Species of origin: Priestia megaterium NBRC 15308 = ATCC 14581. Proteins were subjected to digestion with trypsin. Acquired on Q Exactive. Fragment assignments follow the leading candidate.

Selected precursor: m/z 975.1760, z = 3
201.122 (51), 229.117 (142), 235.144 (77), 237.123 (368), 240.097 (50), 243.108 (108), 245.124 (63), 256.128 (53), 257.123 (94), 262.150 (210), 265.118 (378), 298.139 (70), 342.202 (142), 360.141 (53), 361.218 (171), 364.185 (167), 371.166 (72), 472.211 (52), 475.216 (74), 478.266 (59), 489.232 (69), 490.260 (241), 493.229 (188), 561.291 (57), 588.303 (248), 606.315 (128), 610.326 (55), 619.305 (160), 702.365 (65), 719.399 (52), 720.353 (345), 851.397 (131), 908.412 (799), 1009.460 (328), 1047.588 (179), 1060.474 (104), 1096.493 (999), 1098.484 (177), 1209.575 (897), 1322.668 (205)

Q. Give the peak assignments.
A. y10 (1096.493), y11 (1209.575), y8 (908.412), b2 (265.118), a2 (237.123), y6 (720.353), y9 (1009.460), b5-H2O (588.303), y4 (490.260), y2 (262.150), y12 (1322.668), b4 (493.229), y3 (361.218), b3 (364.185), y5 (619.305), internal VEL (342.202), internal VE (229.117), y7 (851.397), b5 (606.315), internal NQ (243.108), internal QQ (257.123), b4-H2O (475.216), internal NQQ (371.166), y2-NH3 (245.124), internal TEE (360.141), b6 (719.399), internal TNQQ (472.211), internal IS (201.122)

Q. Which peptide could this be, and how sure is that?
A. TYVELIQGLLTNQQIISTGMTEEVSR
Estimated probability: 99%
Could also be: nothing close

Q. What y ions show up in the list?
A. y2, y3, y4, y5, y6, y7, y8, y9, y10, y11 and y12.